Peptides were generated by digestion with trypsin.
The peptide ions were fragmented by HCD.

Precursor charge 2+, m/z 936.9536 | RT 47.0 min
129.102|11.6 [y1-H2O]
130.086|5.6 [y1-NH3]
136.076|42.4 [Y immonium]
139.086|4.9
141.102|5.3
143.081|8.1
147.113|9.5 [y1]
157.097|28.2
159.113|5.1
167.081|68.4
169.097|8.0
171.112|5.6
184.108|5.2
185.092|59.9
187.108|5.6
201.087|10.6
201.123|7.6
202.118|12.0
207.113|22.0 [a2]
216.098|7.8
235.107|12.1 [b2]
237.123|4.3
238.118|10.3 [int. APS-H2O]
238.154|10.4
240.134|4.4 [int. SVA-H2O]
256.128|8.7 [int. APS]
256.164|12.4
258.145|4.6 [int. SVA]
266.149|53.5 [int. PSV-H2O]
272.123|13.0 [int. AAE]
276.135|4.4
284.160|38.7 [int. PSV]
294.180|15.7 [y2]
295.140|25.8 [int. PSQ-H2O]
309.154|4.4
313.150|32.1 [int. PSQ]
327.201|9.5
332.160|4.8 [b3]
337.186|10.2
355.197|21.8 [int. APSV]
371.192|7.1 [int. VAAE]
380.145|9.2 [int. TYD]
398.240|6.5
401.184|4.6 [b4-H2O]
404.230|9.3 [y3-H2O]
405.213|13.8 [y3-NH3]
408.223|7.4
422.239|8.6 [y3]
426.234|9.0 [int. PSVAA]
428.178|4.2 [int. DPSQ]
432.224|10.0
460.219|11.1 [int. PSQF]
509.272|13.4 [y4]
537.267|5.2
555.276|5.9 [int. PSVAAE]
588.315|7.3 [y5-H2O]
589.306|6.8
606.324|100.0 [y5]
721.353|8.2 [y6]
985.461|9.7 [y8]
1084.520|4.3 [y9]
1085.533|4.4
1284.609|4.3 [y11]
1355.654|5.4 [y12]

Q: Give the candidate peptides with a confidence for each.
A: YAPSVAAEVTYDPSQFK (99%)

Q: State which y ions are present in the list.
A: y1, y2, y3, y4, y5, y6, y8, y9, y11 and y12.

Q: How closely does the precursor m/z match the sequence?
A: Error -0.8 ppm vs. calculated m/z 936.9543.

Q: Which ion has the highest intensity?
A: Peak at m/z 606.324, assigned y5: the last 5 residues (PSQFK), charge 1+.

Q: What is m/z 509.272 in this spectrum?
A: mz=509.272; ion=y4; description=the last 4 residues (SQFK), charge 1+